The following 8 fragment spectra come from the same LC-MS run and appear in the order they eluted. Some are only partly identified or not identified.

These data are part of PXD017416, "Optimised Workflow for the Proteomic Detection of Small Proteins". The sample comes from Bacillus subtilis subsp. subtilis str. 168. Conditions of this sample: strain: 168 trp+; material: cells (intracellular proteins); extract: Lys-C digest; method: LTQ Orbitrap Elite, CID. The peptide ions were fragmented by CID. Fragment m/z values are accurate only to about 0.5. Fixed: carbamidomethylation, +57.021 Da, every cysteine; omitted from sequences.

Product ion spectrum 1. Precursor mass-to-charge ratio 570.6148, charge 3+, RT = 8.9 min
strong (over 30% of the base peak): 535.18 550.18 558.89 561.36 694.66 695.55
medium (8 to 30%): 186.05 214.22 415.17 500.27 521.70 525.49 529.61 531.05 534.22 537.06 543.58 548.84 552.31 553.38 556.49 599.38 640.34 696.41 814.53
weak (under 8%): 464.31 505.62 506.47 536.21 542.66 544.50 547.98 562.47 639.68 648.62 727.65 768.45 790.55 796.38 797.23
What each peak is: nothing assigned
Call: not identified

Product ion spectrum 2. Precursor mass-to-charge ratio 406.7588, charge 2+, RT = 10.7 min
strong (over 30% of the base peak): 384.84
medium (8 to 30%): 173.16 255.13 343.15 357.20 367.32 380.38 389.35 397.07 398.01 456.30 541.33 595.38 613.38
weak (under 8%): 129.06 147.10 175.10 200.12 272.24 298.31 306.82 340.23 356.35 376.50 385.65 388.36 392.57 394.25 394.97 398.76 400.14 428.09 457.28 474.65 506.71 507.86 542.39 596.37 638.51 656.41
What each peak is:
- 398.01: precursor-H2O^2
- 595.38: y5-NH3
- 541.33: b5
- 456.30: y4
- 173.16: a2
- 343.15: y3
- 255.13: y2-NH3
- 357.20: b3
- 356.35: y6^2
- 306.82: y5^2
- 596.37: y5-NH3 M+1
- 542.39: b5 M+1
- 175.10: y1
- 457.28: y4 M+1
- 340.23: b3-NH3
- 638.51: b6
- 272.24: y2
Call: TVRIAPR
How sure: almost certain
Monoisotopic mass: 811.5028 Da
Intensity explained: 41%
Order taken from the database: none

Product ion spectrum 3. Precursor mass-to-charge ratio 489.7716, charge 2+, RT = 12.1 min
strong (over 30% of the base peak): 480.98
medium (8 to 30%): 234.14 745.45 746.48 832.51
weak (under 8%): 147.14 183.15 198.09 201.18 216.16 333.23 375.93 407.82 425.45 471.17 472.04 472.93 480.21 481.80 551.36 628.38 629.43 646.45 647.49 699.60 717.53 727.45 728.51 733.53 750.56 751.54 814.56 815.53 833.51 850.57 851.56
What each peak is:
- 480.98: precursor-H2O^2
- 745.45: b6
- 832.51: b7
- 746.48: b6 M+1
- 234.14: y2
- 727.45: b6-H2O
- 425.45: y7^2
- 814.56: b7-H2O
- 480.21: y4
- 750.56: y6
- 646.45: b5
- 833.51: b7 M+1
- 216.16: y2-H2O
- 717.53: a6
- 628.38: b5-H2O
- 751.54: y6 M+1
- 647.49: b5 M+1
Call: EVNRFVSK
How sure: highly likely
Monoisotopic mass: 977.5294 Da
Intensity explained: 84%
Order taken from the database: N3-R4

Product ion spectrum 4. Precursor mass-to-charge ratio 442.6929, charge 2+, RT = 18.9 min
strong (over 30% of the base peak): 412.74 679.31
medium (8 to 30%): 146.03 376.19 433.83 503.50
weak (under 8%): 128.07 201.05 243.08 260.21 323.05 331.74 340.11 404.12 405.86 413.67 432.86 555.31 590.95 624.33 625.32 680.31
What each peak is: nothing assigned
Call: unidentified

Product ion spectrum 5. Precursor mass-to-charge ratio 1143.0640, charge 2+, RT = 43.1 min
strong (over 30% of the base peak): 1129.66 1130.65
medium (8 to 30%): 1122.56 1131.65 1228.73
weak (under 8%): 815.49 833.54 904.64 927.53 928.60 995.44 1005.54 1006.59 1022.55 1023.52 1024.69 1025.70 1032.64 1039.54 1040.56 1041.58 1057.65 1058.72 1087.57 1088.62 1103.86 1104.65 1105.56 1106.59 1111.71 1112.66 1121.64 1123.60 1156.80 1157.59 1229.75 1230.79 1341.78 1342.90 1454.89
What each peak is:
- 1129.66: y11
- 1130.65: y11 M+1
- 1228.73: y12
- 1229.75: y12 M+1
- 1040.56: b10-NH3
- 1057.65: b10
- 1341.78: y13
- 1156.80: b11
- 904.64: y8
- 1112.66: y11-NH3
- 1039.54: b10-H2O
- 927.53: b9-NH3
- 1041.58: b10-NH3 M+1
- 1058.72: b10 M+1
- 1342.90: y13 M+1
- 928.60: b9-NH3 M+1
- 833.54: y7
- 1032.64: y10
Call: ANQNSSNDLLVPGAAQAIDQMK
How sure: highly likely
Monoisotopic mass: 2284.1118 Da
Intensity explained: 77%
Order taken from the database: A1-L9, G13-A14, Q16-K22

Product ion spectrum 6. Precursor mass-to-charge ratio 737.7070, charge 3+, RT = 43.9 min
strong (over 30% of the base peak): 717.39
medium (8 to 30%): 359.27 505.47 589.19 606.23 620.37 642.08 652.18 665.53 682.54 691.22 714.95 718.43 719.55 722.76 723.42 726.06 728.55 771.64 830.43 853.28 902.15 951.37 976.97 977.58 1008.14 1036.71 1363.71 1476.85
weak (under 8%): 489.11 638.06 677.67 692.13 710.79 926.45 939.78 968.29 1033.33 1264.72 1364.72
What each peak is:
- 717.39: y6
- 853.28: y14^2
- 718.43: y6 M+1
- 359.27: y6^2
- 976.97: y16^2
- 665.53: y11^2
- 642.08: b10^2
- 771.64: y13^2
- 682.54: b11-H2O^2
- 830.43: y7
- 652.18: b5-H2O or y16^3
- 1363.71: b11-H2O
- 691.22: b11^2
- 714.95: y12^2
- 505.47: y4
- 1476.85: b12-H2O
- 620.37: y5
- 1264.72: b10-H2O
- 968.29: y16-H2O^2
- 1364.72: b11-H2O M+1
- 489.11: b4-H2O
- 926.45: y15^2
Call: EETFYLVREDVLPDAMRK
How sure: almost certain
Monoisotopic mass: 2210.1042 Da
Intensity explained: 63%
Order taken from the database: R8-D10, A15-K18

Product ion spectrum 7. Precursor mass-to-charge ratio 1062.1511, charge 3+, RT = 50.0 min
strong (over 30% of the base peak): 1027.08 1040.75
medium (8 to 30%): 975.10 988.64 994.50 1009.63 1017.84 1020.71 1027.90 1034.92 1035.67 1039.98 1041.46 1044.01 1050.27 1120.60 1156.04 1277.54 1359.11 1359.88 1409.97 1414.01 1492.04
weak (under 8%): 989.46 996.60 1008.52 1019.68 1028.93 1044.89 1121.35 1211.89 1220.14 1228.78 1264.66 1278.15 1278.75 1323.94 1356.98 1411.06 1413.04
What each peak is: nothing assigned
Call: unidentified

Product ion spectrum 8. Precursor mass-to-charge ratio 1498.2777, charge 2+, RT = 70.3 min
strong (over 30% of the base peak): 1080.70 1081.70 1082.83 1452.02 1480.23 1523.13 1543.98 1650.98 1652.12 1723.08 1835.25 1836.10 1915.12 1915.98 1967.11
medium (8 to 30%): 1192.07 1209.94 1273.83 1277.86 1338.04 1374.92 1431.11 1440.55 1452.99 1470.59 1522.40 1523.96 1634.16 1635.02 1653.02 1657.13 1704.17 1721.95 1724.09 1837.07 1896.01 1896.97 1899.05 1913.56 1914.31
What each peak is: nothing assigned
Call: no reliable match